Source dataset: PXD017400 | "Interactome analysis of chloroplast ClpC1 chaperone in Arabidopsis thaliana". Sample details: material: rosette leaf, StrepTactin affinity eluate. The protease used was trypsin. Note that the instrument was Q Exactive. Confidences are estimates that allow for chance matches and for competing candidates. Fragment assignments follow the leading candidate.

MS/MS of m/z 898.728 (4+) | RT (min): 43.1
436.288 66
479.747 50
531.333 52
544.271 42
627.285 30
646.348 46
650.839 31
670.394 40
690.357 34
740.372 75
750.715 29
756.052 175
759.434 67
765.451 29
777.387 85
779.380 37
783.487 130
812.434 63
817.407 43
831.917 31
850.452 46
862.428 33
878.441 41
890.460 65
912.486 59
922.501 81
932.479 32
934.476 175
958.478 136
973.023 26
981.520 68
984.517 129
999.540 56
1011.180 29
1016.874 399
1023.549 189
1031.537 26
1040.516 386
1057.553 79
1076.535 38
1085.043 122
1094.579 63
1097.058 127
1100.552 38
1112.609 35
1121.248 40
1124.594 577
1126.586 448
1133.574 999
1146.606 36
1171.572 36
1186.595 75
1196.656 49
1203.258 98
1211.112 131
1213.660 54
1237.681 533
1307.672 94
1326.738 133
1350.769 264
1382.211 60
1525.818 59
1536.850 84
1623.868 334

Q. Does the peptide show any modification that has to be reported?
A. No, nothing to report.

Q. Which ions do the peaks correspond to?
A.
531.333 → y4+
544.271 → b5+
646.348 → y5+
670.394 → internal PPLKFS
756.052 → y19+++
759.434 → y6+
812.434 → y13++
922.501 → y7+
984.517 → y25+++
1016.874 → y26+++
1023.549 → y8+
1076.535 → y18-NH3++
1085.043 → y18++
1124.594 → y9+
1126.586 → y29+++
1133.574 → y19++
1213.660 → b11+
1237.681 → y10+
1326.738 → b12+
1350.769 → y11+
1536.850 → y12+
1623.868 → y13+

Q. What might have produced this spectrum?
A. TISNQPPLKFSLPSDNTQSWLLTTYLDKDLR
Confidence: 99%
Close rivals: none in contention

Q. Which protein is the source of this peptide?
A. Probable plastid-lipid-associated protein 1, chloroplastic (PAP1, O81439), residues 266 to 296 (other genes whose proteins hold it: 2).

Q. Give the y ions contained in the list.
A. y4, y5, y6, y7, y8, y9, y10, y11, y12, y13, y18, y19, y25, y26 and y29.